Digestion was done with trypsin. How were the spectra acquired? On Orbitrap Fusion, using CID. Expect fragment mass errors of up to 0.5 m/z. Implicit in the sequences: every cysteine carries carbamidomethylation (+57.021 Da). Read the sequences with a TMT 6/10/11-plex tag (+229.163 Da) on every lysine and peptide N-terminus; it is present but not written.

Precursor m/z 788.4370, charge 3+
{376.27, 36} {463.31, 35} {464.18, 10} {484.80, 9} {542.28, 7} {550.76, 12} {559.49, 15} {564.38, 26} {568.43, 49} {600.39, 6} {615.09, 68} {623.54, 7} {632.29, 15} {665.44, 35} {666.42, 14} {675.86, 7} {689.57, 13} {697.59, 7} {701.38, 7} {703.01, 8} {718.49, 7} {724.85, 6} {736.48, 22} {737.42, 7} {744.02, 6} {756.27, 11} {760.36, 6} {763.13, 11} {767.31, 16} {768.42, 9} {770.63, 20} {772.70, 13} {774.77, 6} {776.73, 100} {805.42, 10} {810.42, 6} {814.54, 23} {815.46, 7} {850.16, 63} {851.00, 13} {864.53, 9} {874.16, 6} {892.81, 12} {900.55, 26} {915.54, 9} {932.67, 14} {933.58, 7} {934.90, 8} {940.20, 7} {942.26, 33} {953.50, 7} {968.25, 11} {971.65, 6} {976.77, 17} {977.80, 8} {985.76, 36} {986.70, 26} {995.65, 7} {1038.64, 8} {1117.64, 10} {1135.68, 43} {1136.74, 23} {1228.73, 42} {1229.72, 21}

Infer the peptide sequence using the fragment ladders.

The 3+ precursor ion, m/z 788.4370, has neutral mass 2362.289 Da.

y ladder from the C-terminus, baseline water + proton = 19.018:
y1 376.27: +357.25 = K(+229.16)
y2 463.31: +87.04 = S
y3 564.38: +101.07 = T
y4 665.44: +101.06 = T
y5 736.48: +71.04 = A
y6 864.53: +128.05 = Q
y8 1038.64: +174.11 = maybe S + S
y9 1135.68: +97.04 = P
What remains between the final y ion and the whole peptide (MH+)? 1227.62 = a gap of unknown composition

b series | from N-terminus | start H+ (1.007):
b? 600.39: +599.38 = a gap of unknown composition
b? 701.38: +100.99 = T
b? 814.54: +113.16 = L/I
b? 915.54: +101.00 = T
b? 1228.73: +313.19 = a gap of unknown composition

Partial sequence: <gap 599.38>TLT<gap 313.19>P<gap 174.11>QATTSK. Any L could be I.

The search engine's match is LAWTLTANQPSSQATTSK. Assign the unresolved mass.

The gap of 599.38 is (+229.16)-LAW, calculated 599.363.
The gap of 313.19 is ANQ, calculated 313.139.
The gap of 174.11 is SS, calculated 174.064.
Peptide mass: 2362.290 Da (calculated).

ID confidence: secure, 99%
Assigned peaks: 376.27 y1, 463.31 y2, 464.18 y2+i, 559.49 y9-H2O²⁺, 564.38 y3, 568.43 y9²⁺, 600.39 b3, 615.09 b9²⁺, 623.54 y10-H2O²⁺, 632.29 y10²⁺, 665.44 y4, 666.42 y4+i, 689.57 y11²⁺, 701.38 b4, 718.49 y5-H2O, 724.85 y12²⁺, 736.48 y5, 737.42 y5+i, 805.42 b13-H2O²⁺, 814.54 b5, 815.46 b5+i, 850.16 b14²⁺, 864.53 y6, 900.55 b15²⁺, 915.54 b6, 942.26 b16-H2O²⁺, 985.76 b17-H2O²⁺, 1038.64 y8, 1117.64 y9-H2O, 1135.68 y9, 1136.74 y9+i, 1228.73 b9, 1229.72 b9+i